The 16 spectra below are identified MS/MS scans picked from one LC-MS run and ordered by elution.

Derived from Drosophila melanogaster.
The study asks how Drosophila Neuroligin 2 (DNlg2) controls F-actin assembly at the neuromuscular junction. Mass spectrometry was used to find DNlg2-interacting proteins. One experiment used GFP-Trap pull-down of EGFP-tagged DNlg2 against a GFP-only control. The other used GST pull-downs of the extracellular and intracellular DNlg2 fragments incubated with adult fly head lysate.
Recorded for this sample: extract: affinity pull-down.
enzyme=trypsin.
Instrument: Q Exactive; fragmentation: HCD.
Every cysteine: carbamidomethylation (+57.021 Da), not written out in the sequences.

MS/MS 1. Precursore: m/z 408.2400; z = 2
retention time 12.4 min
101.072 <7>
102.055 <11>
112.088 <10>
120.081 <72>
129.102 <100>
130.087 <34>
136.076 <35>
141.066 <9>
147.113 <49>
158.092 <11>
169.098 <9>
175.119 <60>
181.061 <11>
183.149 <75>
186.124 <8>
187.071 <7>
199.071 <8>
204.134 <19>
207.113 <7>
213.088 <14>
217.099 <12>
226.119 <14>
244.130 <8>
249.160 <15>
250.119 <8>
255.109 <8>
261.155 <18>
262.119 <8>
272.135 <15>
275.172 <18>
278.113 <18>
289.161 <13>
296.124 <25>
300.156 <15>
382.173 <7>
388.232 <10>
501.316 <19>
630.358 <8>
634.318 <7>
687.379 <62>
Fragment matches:
m/z 102.055: E immonium
m/z 112.088: R-NH3 immonium
m/z 158.092: y1-NH3
m/z 169.098: b2-NH3
m/z 175.119: y1
m/z 186.124: b2
m/z 272.135: y2-NH3
m/z 289.161: y2
m/z 300.156: internal GEI
m/z 388.232: y3
m/z 501.316: y4
m/z 630.358: y5
m/z 687.379: y6
Top hit: KGEIVNR
Match confidence: 99%

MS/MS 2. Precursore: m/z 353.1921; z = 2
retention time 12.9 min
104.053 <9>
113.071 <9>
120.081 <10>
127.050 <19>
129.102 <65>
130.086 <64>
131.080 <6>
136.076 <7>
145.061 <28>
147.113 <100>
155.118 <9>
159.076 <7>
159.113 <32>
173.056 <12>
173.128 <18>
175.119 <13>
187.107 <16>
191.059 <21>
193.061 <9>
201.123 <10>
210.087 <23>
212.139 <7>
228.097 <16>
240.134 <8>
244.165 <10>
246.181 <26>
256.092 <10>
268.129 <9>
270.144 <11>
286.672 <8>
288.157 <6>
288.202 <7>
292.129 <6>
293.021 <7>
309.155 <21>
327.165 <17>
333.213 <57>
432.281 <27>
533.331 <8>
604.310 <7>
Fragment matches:
m/z 129.102: y1-H2O
m/z 130.086: y1-NH3
m/z 131.080: internal GT-CO
m/z 145.061: a2
m/z 147.113: y1
m/z 159.076: internal GT
m/z 159.113: internal VS-CO
m/z 173.056: b2
m/z 173.128: internal TV-CO
m/z 187.107: internal VS
m/z 201.123: internal TV
m/z 246.181: y2
m/z 256.092: b3-H2O
m/z 270.144: internal TVS-H2O
m/z 286.672: y6-H2O++
m/z 288.157: internal TVS
m/z 333.213: y3
m/z 432.281: y4
m/z 533.331: y5
Top hit: DGTVSVK
Match confidence: 99%

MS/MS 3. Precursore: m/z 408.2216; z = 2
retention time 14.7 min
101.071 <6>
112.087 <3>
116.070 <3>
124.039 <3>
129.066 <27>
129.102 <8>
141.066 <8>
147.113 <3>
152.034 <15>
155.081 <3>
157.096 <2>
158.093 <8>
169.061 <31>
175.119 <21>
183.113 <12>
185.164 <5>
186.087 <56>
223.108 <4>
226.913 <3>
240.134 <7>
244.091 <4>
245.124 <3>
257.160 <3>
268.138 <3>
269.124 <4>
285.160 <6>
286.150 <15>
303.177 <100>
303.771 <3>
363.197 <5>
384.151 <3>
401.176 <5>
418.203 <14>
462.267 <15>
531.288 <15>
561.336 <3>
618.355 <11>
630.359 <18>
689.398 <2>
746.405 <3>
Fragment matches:
m/z 101.071: Q immonium
m/z 112.087: R-NH3 immonium
m/z 158.093: a2
m/z 169.061: b2-NH3
m/z 175.119: y1
m/z 186.087: b2
m/z 244.091: internal DQ
m/z 257.160: a3
m/z 286.150: y2-NH3
m/z 303.177: y2
m/z 401.176: y3-NH3
m/z 418.203: y3
m/z 531.288: y4
m/z 630.359: y5
Top hit: GQVIDQR
Match confidence: 99%

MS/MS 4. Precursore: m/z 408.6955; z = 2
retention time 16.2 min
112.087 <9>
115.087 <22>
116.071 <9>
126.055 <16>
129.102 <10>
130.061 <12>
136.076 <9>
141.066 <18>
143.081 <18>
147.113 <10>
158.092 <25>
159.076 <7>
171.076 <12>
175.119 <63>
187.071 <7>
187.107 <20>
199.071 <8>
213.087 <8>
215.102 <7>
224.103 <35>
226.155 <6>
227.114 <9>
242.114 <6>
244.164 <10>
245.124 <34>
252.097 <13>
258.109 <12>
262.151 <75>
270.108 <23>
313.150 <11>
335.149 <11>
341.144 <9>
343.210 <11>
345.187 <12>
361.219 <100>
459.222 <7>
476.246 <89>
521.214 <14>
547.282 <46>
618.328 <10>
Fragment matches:
m/z 112.087: R-NH3 immonium
m/z 115.087: internal AA-CO
m/z 141.066: internal SA-H2O
m/z 143.081: internal AA
m/z 158.092: y1-NH3
m/z 159.076: internal SA
m/z 171.076: a2
m/z 175.119: y1
m/z 187.071: internal AD
m/z 187.107: internal VS
m/z 199.071: b2
m/z 215.102: internal DV
m/z 242.114: a3
m/z 245.124: y2-NH3
m/z 252.097: b3-H2O
m/z 258.109: internal AAD
m/z 262.151: y2
m/z 270.108: b3
m/z 313.150: a4
m/z 341.144: b4
m/z 343.210: y3-H2O
m/z 361.219: y3
m/z 459.222: y4-NH3
m/z 476.246: y4
m/z 547.282: y5
Top hit: [-17.0265]-QSAADVSR
Match confidence: 99%

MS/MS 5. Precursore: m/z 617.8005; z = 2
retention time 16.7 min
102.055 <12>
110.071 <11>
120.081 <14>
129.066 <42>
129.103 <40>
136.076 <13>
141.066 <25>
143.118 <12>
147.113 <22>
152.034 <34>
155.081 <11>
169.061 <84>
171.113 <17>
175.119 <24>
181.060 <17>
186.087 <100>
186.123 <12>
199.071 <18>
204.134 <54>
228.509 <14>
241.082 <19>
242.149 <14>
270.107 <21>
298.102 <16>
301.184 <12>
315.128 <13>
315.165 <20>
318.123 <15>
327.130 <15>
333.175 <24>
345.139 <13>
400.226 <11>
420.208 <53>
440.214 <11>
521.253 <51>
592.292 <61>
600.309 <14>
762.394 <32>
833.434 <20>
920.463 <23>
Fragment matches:
m/z 102.055: E immonium
m/z 129.066: internal AG
m/z 129.103: y1-H2O
m/z 143.118: internal GI-CO
m/z 147.113: y1
m/z 169.061: b2-NH3
m/z 171.113: internal GI
m/z 186.087: b2
m/z 186.123: y2-H2O
m/z 204.134: y2
m/z 242.149: internal AGI
m/z 298.102: b3-NH3
m/z 315.128: b3
m/z 315.165: y3-H2O
m/z 327.130: internal QES-H2O
m/z 333.175: y3
m/z 345.139: internal QES
m/z 420.208: y4
m/z 521.253: y5
m/z 592.292: y6
m/z 762.394: y8
m/z 833.434: y9
m/z 920.463: y10
Top hit: GQESAGIATSEGK
Match confidence: 99%

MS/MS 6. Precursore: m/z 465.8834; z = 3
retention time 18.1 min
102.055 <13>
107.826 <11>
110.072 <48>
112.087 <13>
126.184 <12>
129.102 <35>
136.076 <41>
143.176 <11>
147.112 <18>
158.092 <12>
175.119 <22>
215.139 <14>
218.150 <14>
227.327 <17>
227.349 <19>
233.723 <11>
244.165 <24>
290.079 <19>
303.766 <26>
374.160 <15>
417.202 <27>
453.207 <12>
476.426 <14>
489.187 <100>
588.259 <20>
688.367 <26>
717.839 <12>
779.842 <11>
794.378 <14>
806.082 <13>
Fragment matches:
m/z 102.055: E immonium
m/z 112.087: R-NH3 immonium
m/z 129.102: y1-H2O
m/z 147.112: y1
m/z 218.150: y2
m/z 374.160: b3
m/z 489.187: b4
m/z 588.259: b5
Top hit: RGCDVTTCEVAK
Match confidence: 90%

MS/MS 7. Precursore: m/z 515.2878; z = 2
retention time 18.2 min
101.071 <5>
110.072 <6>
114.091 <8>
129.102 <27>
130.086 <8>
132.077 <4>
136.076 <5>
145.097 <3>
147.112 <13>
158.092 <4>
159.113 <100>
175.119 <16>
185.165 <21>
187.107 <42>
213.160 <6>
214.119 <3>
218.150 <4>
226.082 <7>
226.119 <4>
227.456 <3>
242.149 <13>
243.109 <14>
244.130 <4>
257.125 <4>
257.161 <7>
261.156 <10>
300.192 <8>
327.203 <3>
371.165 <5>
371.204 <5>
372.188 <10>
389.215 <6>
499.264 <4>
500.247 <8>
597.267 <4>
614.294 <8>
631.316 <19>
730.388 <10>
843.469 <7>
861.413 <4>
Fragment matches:
m/z 101.071: Q immonium
m/z 129.102: y1-H2O
m/z 130.086: y1-NH3
m/z 147.112: y1
m/z 159.113: a2
m/z 185.165: internal VL-CO
m/z 187.107: b2
m/z 213.160: internal VL
m/z 214.119: internal VN
m/z 243.109: internal NQ
m/z 244.130: y2-NH3
m/z 257.125: internal QQ
m/z 261.156: y2
m/z 300.192: b3
m/z 327.203: internal LVN
m/z 371.165: internal NQQ
m/z 371.204: y3-H2O
m/z 372.188: y3-NH3
m/z 389.215: y3
m/z 499.264: y4-H2O
m/z 500.247: y4-NH3
m/z 614.294: y5-NH3
m/z 631.316: y5
m/z 730.388: y6
m/z 843.469: y7
Top hit: SVLVNQQNK
Match confidence: 99%

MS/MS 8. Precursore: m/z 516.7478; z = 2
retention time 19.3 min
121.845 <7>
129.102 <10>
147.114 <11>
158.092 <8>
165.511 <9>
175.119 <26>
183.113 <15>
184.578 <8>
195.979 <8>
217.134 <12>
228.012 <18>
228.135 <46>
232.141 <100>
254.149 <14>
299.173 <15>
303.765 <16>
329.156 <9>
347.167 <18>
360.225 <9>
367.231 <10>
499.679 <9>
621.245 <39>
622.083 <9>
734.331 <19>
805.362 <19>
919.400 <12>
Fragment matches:
m/z 158.092: y1-NH3
m/z 175.119: y1
m/z 228.135: b2
m/z 299.173: b3
m/z 734.331: y7
m/z 805.362: y8
m/z 919.400: y9
Top hit: LNAGCGSPTR
Match confidence: 90%

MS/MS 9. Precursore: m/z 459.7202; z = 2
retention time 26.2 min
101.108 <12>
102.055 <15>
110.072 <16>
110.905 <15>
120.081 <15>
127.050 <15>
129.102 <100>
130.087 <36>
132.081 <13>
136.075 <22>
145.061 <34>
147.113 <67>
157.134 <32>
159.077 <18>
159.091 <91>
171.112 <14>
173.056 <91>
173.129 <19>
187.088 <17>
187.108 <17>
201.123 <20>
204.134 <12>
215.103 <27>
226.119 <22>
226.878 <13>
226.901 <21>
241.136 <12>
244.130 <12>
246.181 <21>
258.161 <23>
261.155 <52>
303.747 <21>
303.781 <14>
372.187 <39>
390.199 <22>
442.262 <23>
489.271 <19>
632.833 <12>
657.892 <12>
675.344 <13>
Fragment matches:
m/z 101.108: K immonium
m/z 102.055: E immonium
m/z 129.102: y1-H2O
m/z 130.087: y1-NH3
m/z 145.061: a2
m/z 147.113: y1
m/z 159.091: W immonium
m/z 173.056: b2
m/z 244.130: y2-NH3
m/z 261.155: y2
m/z 372.187: y3-H2O
m/z 390.199: y3
m/z 489.271: y4
m/z 675.344: y5
Top hit: DGAWVENK
Match confidence: 99%

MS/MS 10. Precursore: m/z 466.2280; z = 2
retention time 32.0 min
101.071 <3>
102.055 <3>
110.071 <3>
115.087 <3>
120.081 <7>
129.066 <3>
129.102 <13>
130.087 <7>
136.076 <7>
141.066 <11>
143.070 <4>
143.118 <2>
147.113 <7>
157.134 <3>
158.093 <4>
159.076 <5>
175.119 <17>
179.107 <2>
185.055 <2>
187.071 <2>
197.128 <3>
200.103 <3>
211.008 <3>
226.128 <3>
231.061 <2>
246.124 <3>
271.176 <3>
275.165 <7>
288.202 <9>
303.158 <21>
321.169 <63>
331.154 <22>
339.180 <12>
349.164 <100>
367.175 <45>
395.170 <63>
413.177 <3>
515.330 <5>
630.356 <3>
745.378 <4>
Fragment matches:
m/z 158.093: y1-NH3
m/z 159.076: a2
m/z 175.119: y1
m/z 187.071: b2
m/z 271.176: y2-NH3
m/z 288.202: y2
m/z 515.330: y4
m/z 630.356: y5
m/z 745.378: y6
Top hit: ADDDNLLR
Match confidence: 90%

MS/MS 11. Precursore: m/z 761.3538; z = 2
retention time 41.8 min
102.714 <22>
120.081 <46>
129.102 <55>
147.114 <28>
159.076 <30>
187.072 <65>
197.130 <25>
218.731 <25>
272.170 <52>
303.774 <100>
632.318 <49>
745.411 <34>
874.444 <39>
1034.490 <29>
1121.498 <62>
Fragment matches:
m/z 159.076: a2
m/z 187.072: b2
m/z 272.170: y2
m/z 632.318: y5
m/z 745.411: y6
m/z 874.444: y7
m/z 1034.490: y8
m/z 1121.498: y9
Top hit: GELTSCEICSLPR
Match confidence: 99%

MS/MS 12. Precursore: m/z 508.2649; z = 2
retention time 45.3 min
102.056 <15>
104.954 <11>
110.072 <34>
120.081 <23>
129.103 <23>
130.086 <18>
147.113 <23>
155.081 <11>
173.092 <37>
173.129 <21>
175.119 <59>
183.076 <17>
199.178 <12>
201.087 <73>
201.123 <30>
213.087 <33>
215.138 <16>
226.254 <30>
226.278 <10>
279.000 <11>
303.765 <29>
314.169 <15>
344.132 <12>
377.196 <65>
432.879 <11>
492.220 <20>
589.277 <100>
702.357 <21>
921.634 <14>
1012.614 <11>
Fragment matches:
m/z 102.056: a1
m/z 173.092: a2
m/z 175.119: y1
m/z 183.076: b2-H2O
m/z 201.087: b2
m/z 213.087: internal PD
m/z 314.169: b3
m/z 377.196: y3
m/z 492.220: y4
m/z 589.277: y5
m/z 702.357: y6
Top hit: EALLPDMAR
Match confidence: 99%

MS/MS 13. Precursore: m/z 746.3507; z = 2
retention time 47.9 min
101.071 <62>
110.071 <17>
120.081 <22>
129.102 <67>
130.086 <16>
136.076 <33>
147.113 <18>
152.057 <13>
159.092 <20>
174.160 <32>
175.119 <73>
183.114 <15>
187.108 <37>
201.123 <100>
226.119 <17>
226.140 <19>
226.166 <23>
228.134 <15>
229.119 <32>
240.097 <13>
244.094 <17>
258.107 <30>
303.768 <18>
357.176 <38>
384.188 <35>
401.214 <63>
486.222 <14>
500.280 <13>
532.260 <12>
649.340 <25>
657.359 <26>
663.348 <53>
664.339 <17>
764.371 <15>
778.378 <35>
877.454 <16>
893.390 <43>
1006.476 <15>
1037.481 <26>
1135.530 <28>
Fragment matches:
m/z 101.071: Q immonium
m/z 136.076: Y immonium
m/z 175.119: y1
m/z 201.123: a2
m/z 229.119: b2
m/z 240.097: internal QE-H2O
m/z 258.107: internal QE
m/z 357.176: b3
m/z 384.188: y3-NH3
m/z 401.214: y3
m/z 486.222: b4
m/z 500.280: y4
m/z 663.348: y5
m/z 778.378: y6
m/z 893.390: y7
m/z 1006.476: y8
m/z 1135.530: y9
Top hit: DLQEIDDYVPER
Match confidence: 99%

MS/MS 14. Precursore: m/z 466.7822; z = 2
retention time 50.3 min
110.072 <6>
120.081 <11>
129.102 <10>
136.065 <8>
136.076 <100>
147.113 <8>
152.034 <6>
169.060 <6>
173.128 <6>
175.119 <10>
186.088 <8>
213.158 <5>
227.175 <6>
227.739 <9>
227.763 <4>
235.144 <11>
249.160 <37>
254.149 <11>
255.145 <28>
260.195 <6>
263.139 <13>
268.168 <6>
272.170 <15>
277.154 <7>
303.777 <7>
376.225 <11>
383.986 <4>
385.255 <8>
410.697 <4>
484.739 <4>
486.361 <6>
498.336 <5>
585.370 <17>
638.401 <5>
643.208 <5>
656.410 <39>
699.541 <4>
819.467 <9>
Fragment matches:
m/z 136.076: Y immonium
m/z 175.119: y1
m/z 227.175: internal LL
m/z 249.160: a2
m/z 255.145: y2-NH3
m/z 272.170: y2
m/z 277.154: b2
m/z 385.255: y3
m/z 498.336: y4
m/z 585.370: y5
m/z 638.401: y6-H2O
m/z 656.410: y6
m/z 819.467: y7
Top hit: LYASLLPR
Match confidence: 99%

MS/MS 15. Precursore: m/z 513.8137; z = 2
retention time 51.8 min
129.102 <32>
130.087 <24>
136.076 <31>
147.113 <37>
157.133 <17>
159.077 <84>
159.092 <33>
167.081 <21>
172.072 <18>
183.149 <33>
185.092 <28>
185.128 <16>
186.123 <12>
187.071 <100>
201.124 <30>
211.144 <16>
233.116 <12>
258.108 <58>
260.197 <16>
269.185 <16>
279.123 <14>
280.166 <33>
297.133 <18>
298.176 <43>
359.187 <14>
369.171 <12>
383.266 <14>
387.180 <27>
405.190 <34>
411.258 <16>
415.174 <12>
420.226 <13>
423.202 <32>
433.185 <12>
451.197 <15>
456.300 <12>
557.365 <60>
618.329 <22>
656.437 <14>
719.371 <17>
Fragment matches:
m/z 129.102: y1-H2O
m/z 130.087: y1-NH3
m/z 147.113: y1
m/z 159.077: a2
m/z 187.071: b2
m/z 258.108: b3
m/z 260.197: y2
m/z 280.166: internal PSL-H2O
m/z 298.176: internal PSL
m/z 411.258: internal PSLL
m/z 456.300: y9++
m/z 557.365: y5
m/z 656.437: y6
Top hit: DAALVPSLLK
Match confidence: 99%

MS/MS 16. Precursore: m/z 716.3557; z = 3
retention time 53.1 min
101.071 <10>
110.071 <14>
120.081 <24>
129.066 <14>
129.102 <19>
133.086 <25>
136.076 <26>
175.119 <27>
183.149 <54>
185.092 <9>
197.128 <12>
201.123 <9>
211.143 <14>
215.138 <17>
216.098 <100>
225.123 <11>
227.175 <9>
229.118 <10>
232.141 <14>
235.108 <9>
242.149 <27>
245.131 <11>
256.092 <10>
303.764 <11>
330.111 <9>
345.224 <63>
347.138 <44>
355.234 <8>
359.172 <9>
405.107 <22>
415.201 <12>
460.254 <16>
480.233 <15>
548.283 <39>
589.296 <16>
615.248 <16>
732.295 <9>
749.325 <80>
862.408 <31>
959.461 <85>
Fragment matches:
m/z 101.071: Q immonium
m/z 175.119: y1
m/z 183.149: internal PI-CO
m/z 201.123: internal LD-CO
m/z 211.143: internal PI
m/z 216.098: b2
m/z 227.175: internal LL
m/z 229.118: internal LD
m/z 232.141: y2
m/z 242.149: internal LQ
m/z 245.131: internal ML
m/z 330.111: b3-NH3
m/z 345.224: y3
m/z 347.138: b3
m/z 355.234: internal LLQ
m/z 359.172: internal NML
m/z 405.107: internal CED
m/z 460.254: y4
m/z 480.233: y8++
m/z 589.296: y5
m/z 615.248: internal PICED
m/z 732.295: y6-NH3
m/z 749.325: y6
m/z 862.408: y7
m/z 959.461: y8
Top hit: TNMLLQLDGTTPICEDIGR
Match confidence: 99%